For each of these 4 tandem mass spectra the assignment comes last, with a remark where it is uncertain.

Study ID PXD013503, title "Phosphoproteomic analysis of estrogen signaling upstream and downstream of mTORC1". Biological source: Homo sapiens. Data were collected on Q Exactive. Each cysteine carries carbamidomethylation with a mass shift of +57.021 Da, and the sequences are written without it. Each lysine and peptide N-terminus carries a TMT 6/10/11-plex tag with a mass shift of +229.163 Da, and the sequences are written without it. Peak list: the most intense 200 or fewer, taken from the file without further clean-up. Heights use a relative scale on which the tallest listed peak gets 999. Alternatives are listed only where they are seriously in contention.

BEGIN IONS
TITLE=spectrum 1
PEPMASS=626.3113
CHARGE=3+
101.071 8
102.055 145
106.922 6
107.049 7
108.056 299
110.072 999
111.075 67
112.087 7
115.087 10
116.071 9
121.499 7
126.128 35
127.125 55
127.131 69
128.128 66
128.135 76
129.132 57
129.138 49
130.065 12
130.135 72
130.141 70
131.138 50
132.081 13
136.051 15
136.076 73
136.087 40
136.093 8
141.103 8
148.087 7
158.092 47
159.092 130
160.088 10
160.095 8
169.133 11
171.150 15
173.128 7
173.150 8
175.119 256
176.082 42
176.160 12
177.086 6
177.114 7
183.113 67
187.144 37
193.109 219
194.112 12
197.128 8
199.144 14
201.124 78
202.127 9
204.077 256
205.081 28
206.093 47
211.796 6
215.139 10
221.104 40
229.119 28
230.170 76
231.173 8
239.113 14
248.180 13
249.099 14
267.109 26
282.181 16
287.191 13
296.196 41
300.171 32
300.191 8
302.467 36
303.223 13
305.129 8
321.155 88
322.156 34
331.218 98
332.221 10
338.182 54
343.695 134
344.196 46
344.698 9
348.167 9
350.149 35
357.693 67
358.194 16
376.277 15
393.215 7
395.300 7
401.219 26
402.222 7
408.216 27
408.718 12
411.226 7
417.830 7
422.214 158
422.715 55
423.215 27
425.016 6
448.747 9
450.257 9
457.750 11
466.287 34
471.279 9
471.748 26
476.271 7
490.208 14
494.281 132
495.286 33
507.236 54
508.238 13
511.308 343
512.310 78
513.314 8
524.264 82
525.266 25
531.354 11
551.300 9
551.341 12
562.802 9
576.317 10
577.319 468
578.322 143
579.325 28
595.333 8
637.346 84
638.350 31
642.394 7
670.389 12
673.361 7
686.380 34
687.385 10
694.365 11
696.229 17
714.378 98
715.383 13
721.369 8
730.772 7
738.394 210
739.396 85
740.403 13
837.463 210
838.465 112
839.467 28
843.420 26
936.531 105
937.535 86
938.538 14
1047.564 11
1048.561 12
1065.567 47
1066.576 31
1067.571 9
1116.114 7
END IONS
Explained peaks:
| m/z | ion |
|---|---|
| 175.119 | y1+ +R |
| 338.182 | y2+ +Y |
| 524.264 | y3+ +W |
| 637.346 | y4+ +L |
| 738.394 | y5+ +T |
| 837.463 | y6+ +V |
| 936.531 | y7+ +V |
| 1065.567 | y8+ +E |
| 331.218 | b1+ +T |
| 494.281 | b2+ +Y |
| 158.092 | y1-NH3+ |
| 321.155 | y2-NH3+ |
| 507.236 | y3-NH3+ |
| 721.369 | y5-NH3+ |
| 1047.564 | y8-H2O+ |
| 476.271 | b2-H2O+ |
| 577.319 | b3-H3PO4+ |
| 714.378 | b4-H3PO4+ |
| 357.693 | b4-H3PO4++ |
| 843.420 | b5-H3PO4+ |
| 422.214 | b5-H3PO4++ |
| 471.748 | b6-H3PO4++ |
| 303.223 | a1+ |
| 466.287 | a2+ |
| 171.150 | internal VV-CO |
| 173.128 | internal VT-CO |
| 183.113 | internal VT-H2O |
| 187.144 | internal TL-CO |
| 197.128 | internal TL-H2O |
| 199.144 | internal VV |
| 201.124 | internal VT |
| 215.139 | internal TL |
| 229.119 | internal EV |
| 239.113 | internal HE-CO |
| 249.099 | internal HE-H2O |
| 267.109 | internal HE |
| 282.181 | internal VVT-H2O |
| 300.171 | internal LW |
| 300.191 | internal VVT |
| 322.156 | internal WY-CO |
| 350.149 | internal WY |
| 401.219 | internal TLW |
| 102.055 | immonium E |
| 110.072 | immonium H |
| 112.087 | immonium R-NH3 |
| 136.076 | immonium Y |
| 159.092 | immonium W |
| 230.170 | whole tag |
| 126.128 | reporter |
| 127.125 | reporter |
| 127.131 | reporter |
| 128.128 | reporter |
| 128.135 | reporter |
| 129.132 | reporter |
| 129.138 | reporter |
| 130.135 | reporter |
| 130.141 | reporter |
| 131.138 | reporter |
| 111.075 | immonium H isotope |
| 160.095 | immonium W isotope |
| 202.127 | internal VT isotope |
| 231.173 | whole tag isotope |
| 332.221 | b1+ isotope |
| 358.194 | b4-H3PO4++ isotope |
| 402.222 | internal TLW isotope |
| 422.715 | b5-H3PO4++ isotope |
| 423.215 | b5-H3PO4++ 2nd isotope |
| 495.286 | b2+ isotope |
| 508.238 | y3-NH3+ isotope |
| 525.266 | y3+ isotope |
| 578.322 | b3-H3PO4+ isotope |
| 579.325 | b3-H3PO4+ 2nd isotope |
| 638.350 | y4+ isotope |
| 715.383 | b4-H3PO4+ isotope |
| 739.396 | y5+ isotope |
| 740.403 | y5+ 2nd isotope |
| 838.465 | y6+ isotope |
| 839.467 | y6+ 2nd isotope |
| 937.535 | y7+ isotope |
| 938.538 | y7+ 2nd isotope |
| 1048.561 | y8-H2O+ isotope |
| 1066.576 | y8+ isotope |
| 1067.571 | y8+ 2nd isotope |
Call: TYT[+79.9663]HEVVTLWYR, 99%
PTMs: phosphorylation on T3
Molecular formula: C82[13C]4H127N19[15N]O25P
Order taken from the database: T3-H4

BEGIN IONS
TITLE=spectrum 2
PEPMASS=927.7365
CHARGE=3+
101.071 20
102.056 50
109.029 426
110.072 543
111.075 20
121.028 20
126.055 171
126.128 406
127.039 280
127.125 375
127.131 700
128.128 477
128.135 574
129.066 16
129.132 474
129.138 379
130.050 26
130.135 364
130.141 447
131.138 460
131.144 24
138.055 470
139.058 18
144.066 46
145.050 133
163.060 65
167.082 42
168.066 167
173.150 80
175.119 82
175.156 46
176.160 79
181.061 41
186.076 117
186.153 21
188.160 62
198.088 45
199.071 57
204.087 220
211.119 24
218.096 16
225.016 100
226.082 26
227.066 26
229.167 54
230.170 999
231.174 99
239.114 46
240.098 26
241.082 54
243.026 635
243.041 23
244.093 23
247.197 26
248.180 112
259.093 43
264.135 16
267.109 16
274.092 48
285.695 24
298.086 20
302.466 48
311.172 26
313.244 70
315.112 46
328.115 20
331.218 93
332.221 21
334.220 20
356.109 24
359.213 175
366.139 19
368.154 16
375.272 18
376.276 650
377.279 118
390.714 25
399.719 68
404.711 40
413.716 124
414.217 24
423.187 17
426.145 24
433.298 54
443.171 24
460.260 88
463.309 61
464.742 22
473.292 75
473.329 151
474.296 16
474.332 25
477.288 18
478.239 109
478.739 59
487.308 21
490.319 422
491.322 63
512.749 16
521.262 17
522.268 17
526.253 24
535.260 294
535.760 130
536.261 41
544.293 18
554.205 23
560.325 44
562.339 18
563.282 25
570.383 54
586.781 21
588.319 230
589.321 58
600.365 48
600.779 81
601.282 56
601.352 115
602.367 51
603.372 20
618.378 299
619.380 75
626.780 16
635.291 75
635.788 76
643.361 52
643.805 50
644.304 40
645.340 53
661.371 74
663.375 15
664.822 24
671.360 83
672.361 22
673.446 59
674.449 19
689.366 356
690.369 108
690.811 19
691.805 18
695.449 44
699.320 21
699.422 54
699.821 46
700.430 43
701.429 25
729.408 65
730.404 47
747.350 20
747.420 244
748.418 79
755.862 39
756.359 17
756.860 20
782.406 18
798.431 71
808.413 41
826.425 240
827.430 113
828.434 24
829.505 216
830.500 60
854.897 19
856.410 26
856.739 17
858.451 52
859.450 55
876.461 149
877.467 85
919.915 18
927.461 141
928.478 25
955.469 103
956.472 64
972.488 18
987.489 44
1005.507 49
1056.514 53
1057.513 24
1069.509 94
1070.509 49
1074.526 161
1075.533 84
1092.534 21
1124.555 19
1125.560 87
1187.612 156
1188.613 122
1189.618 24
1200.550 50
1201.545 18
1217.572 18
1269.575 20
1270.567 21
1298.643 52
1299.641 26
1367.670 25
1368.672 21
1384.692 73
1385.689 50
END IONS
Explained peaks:
| m/z | ion |
|---|---|
| 376.276 | y1+ +K |
| 490.319 | y2+ +N |
| 618.378 | y3+ +Q |
| 747.420 | y4+ +E |
| 876.461 | y5+ +E |
| 1005.507 | y6+ +E |
| 359.213 | b1+ +E |
| 460.260 | b2+ +T |
| 588.319 | b3+ +Q |
| 689.366 | b4+ +T |
| 826.425 | b5+ +H |
| 413.716 | b5++ |
| 955.469 | b6+ +E |
| 478.239 | b6++ |
| 1069.509 | b7+ +N |
| 535.260 | b7++ |
| 1200.550 | b8+ +M |
| 600.779 | b8++ |
| 473.292 | y2-NH3+ |
| 600.365 | y3-H2O+ |
| 601.352 | y3-NH3+ |
| 729.408 | y4-H2O+ |
| 858.451 | y5-H2O+ |
| 987.489 | y6-H2O+ |
| 1074.526 | y7-H3PO4+ |
| 1187.612 | y8-H3PO4+ |
| 671.360 | b4-H2O+ |
| 808.413 | b5-H2O+ |
| 404.711 | b5-H2O++ |
| 526.253 | b7-H2O++ |
| 1269.575 | b9-H3PO4+ |
| 635.291 | b9-H3PO4++ |
| 699.320 | b10-H3PO4++ |
| 755.862 | b11-H3PO4++ |
| 331.218 | a1+ |
| 560.325 | a3+ |
| 661.371 | a4+ |
| 798.431 | a5+ |
| 927.461 | a6+ |
| 211.119 | internal TH-CO |
| 226.082 | internal EN-H2O |
| 239.114 | internal TH |
| 241.082 | internal EE-H2O |
| 244.093 | internal EN |
| 259.093 | internal EE |
| 267.109 | internal HE |
| 368.154 | internal THE |
| 101.071 | immonium Q |
| 102.056 | immonium E |
| 110.072 | immonium H |
| 230.170 | whole tag |
| 126.128 | reporter |
| 127.125 | reporter |
| 127.131 | reporter |
| 128.128 | reporter |
| 128.135 | reporter |
| 129.132 | reporter |
| 129.138 | reporter |
| 130.135 | reporter |
| 130.141 | reporter |
| 131.138 | reporter |
| 131.144 | reporter |
| 111.075 | immonium H isotope |
| 231.174 | whole tag isotope |
| 332.221 | a1+ isotope |
| 377.279 | y1+ isotope |
| 414.217 | b5++ isotope |
| 474.296 | y2-NH3+ isotope |
| 478.739 | b6++ isotope |
| 491.322 | y2+ isotope |
| 535.760 | b7++ isotope |
| 536.261 | b7++ 2nd isotope |
| 589.321 | b3+ isotope |
| 601.282 | b8++ isotope |
| 619.380 | y3+ isotope |
| 635.788 | b9-H3PO4++ isotope |
| 672.361 | b4-H2O+ isotope |
| 690.369 | b4+ isotope |
| 699.821 | b10-H3PO4++ isotope |
| 730.404 | y4-H2O+ isotope |
| 748.418 | y4+ isotope |
| 756.359 | b11-H3PO4++ isotope |
| 756.860 | b11-H3PO4++ 2nd isotope |
| 827.430 | b5+ isotope |
| 828.434 | b5+ 2nd isotope |
| 859.450 | y5-H2O+ isotope |
| 877.467 | y5+ isotope |
| 928.478 | a6+ isotope |
| 956.472 | b6+ isotope |
| 1070.509 | b7+ isotope |
| 1075.533 | y7-H3PO4+ isotope |
| 1188.613 | y8-H3PO4+ isotope |
| 1189.618 | y8-H3PO4+ 2nd isotope |
| 1201.545 | b8+ isotope |
| 1270.567 | b9-H3PO4+ isotope |
Call: ETQTHENMS[+79.9663]QLS[+79.9663]EEEQNK selected as M+1, 99%
PTMs: phosphorylation on S9 and phosphorylation on S12
Molecular formula: C101[13C]8H178N28[15N]2O48P2S
Order taken from the database: S9-S12

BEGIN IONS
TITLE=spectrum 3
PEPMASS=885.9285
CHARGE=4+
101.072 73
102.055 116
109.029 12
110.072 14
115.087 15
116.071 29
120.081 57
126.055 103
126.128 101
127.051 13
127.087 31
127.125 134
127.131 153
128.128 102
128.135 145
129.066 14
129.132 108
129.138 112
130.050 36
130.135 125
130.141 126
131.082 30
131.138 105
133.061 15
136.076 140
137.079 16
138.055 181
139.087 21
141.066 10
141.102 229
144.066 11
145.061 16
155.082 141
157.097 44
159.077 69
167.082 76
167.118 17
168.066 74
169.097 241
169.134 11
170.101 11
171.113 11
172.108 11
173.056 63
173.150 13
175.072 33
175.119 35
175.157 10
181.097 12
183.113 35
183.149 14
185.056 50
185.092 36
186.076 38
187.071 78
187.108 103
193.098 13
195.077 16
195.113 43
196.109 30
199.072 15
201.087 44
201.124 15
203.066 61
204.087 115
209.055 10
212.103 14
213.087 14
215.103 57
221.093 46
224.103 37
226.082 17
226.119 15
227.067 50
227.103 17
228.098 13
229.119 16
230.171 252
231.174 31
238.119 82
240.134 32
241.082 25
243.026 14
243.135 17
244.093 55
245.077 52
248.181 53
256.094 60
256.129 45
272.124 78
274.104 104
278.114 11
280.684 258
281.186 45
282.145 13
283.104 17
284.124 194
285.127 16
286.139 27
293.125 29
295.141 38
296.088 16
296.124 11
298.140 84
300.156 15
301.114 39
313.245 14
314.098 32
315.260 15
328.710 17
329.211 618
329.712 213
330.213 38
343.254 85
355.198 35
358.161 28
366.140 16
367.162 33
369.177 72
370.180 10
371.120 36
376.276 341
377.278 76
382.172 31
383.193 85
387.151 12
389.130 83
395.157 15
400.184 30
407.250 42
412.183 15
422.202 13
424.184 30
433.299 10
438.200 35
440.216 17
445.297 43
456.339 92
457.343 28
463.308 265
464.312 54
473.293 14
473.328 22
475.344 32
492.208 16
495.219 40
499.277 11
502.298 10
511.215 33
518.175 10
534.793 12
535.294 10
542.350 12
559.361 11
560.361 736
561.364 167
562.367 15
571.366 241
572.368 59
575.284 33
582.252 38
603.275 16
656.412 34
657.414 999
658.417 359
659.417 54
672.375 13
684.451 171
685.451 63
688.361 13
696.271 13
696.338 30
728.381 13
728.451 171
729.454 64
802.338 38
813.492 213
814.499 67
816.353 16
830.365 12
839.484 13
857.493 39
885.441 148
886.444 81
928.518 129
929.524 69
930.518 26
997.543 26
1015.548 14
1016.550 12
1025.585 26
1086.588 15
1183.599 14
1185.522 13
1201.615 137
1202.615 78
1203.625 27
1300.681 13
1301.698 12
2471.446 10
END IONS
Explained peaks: nothing assigned
Call: no reliable match

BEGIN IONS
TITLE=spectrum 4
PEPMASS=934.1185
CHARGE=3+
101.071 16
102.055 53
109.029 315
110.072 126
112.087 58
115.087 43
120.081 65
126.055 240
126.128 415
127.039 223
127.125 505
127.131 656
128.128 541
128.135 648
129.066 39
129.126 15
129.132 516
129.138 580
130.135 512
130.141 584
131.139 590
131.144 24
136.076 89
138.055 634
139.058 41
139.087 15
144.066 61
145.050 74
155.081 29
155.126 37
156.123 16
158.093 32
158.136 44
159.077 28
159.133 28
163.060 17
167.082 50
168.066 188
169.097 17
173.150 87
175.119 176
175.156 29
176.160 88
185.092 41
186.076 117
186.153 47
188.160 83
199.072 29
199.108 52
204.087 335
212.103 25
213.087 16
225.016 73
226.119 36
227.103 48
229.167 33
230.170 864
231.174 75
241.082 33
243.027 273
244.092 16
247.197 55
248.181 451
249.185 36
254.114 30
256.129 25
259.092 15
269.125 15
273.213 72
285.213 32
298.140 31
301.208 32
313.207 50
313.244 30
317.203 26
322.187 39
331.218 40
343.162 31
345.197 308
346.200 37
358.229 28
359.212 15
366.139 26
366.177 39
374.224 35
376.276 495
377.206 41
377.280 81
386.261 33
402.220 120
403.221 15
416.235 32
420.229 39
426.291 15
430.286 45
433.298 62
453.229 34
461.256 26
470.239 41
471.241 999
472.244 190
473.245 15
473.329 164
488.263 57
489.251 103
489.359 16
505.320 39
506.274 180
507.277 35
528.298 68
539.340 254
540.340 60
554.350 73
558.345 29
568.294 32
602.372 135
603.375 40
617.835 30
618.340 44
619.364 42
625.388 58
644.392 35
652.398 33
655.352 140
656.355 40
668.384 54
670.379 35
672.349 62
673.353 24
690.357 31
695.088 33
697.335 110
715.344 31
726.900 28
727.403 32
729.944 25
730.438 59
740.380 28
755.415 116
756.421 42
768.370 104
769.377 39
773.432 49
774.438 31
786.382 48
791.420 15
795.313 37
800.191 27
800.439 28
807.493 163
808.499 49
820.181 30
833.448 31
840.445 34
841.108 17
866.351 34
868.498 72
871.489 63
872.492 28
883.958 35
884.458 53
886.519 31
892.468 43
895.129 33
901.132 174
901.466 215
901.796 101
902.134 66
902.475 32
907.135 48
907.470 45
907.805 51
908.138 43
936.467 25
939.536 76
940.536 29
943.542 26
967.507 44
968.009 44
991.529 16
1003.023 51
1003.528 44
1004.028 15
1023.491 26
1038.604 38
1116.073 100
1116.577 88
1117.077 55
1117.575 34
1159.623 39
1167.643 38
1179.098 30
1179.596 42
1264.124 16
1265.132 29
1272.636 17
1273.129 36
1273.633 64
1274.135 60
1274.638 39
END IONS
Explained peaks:
| m/z | ion |
|---|---|
| 376.276 | y1+ +K |
| 539.340 | y2+ +Y |
| 668.384 | y3+ +E |
| 755.415 | y4+ +S |
| 868.498 | y5+ +L |
| 939.536 | y6+ +A |
| 1038.604 | y7+ +V |
| 1167.643 | y8+ +E |
| 726.900 | y10++ +RE |
| 791.420 | y11++ +E |
| 967.507 | y15++ |
| 1003.023 | y16++ +A |
| 1116.073 | y18++ +PE |
| 345.197 | b1+ +D |
| 402.220 | b2+ +G |
| 795.313 | b5+ +S[+79.9663]PE |
| 866.351 | b6+ +A |
| 1179.098 | y20-H3PO4++ |
| 471.241 | b3-H3PO4+ |
| 568.294 | b4-H3PO4+ |
| 697.335 | b5-H3PO4+ |
| 768.370 | b6-H3PO4+ |
| 936.467 | b8-H3PO4+ |
| 1023.491 | b9-H3PO4+ |
| 317.203 | a1+ |
| 374.224 | a2+ |
| 901.132 | parent-H3PO4+++ |
| 256.129 | internal PAS |
| 298.140 | internal PEA |
| 470.239 | internal SPER |
| 102.055 | immonium E |
| 112.087 | immonium R-NH3 |
| 136.076 | immonium Y |
| 230.170 | whole tag |
| 126.128 | reporter |
| 127.125 | reporter |
| 127.131 | reporter |
| 128.128 | reporter |
| 128.135 | reporter |
| 129.126 | reporter |
| 129.132 | reporter |
| 129.138 | reporter |
| 130.135 | reporter |
| 130.141 | reporter |
| 131.139 | reporter |
| 131.144 | reporter |
| 231.174 | whole tag isotope |
| 346.200 | b1+ isotope |
| 377.280 | y1+ isotope |
| 403.221 | b2+ isotope |
| 472.244 | b3-H3PO4+ isotope |
| 473.245 | b3-H3PO4+ 2nd isotope |
| 540.340 | y2+ isotope |
| 727.403 | y10++ isotope |
| 756.421 | y4+ isotope |
| 769.377 | b6-H3PO4+ isotope |
| 901.466 | parent-H3PO4+++ isotope |
| 901.796 | parent-H3PO4+++ 2nd isotope |
| 902.134 | parent-H3PO4+++ 3rd isotope |
| 940.536 | y6+ isotope |
| 968.009 | y15++ isotope |
| 1003.528 | y16++ isotope |
| 1004.028 | y16++ 2nd isotope |
| 1116.577 | y18++ isotope |
| 1117.077 | y18++ 2nd isotope |
| 1117.575 | y18++ 3rd isotope |
| 1179.596 | y20-H3PO4++ isotope |
Call: DGS[+79.9663]PEAPASPEREEVALSEYK selected as M+1, 99%
PTMs: phosphorylation on S3
Molecular formula: C112[13C]8H190N27[15N]2O45P
Order taken from the database: P4-E5, P7-P10, R12-E13